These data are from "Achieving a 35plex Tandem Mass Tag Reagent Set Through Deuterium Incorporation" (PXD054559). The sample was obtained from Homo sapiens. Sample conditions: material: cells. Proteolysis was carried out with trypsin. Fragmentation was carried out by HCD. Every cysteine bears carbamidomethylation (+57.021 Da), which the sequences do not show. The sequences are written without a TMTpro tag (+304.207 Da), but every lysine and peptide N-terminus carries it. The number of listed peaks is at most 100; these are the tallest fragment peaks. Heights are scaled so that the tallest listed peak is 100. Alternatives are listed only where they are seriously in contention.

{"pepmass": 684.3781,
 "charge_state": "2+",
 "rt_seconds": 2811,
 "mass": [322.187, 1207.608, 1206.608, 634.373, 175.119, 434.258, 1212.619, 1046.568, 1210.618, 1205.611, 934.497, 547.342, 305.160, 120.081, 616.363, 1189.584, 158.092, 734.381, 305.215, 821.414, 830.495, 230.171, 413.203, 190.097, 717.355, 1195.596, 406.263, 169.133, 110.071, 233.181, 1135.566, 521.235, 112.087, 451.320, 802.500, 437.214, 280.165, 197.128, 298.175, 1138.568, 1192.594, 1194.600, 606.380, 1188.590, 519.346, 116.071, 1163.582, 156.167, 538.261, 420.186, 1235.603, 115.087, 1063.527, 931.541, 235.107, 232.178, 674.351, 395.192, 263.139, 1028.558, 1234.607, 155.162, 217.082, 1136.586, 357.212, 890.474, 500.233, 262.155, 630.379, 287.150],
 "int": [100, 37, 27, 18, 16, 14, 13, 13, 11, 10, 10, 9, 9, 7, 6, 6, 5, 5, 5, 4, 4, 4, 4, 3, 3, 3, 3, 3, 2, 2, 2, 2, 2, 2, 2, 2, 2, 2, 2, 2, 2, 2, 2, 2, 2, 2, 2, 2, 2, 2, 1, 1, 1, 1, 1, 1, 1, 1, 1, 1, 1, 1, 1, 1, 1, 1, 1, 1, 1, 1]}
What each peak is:
175.119,y1
322.187,y2
437.214,y3
538.261,y4
734.381,y6
821.414,y7
934.497,y8
434.258,b1
547.342,b2
634.373,b3
830.495,b5
931.541,b6
1046.568,b7
158.092,y1-17
305.160,y2-17
420.186,y3-17
521.235,y4-17
717.355,y6-17
616.363,b3-18
1028.558,b7-18
406.263,a1
519.346,a2
606.380,a3
802.500,a5
169.133,internal-PV-28
197.128,internal-PV
217.082,internal-TD
280.165,internal-LSP-18
298.175,internal-LSP
413.203,internal-PVTD
112.087,imm(R-17)
120.081,imm(F)
305.215,intact tag
Candidates, best first: {"ELSPVTDFR": 0.99}
Theoretical neutral mass: 1366.7417 Da
Mass error: -0.1 ppm
Cleavages seen: 7 of 8
Neutral mass: 1366.742 Da
Order taken from the database: P4-V5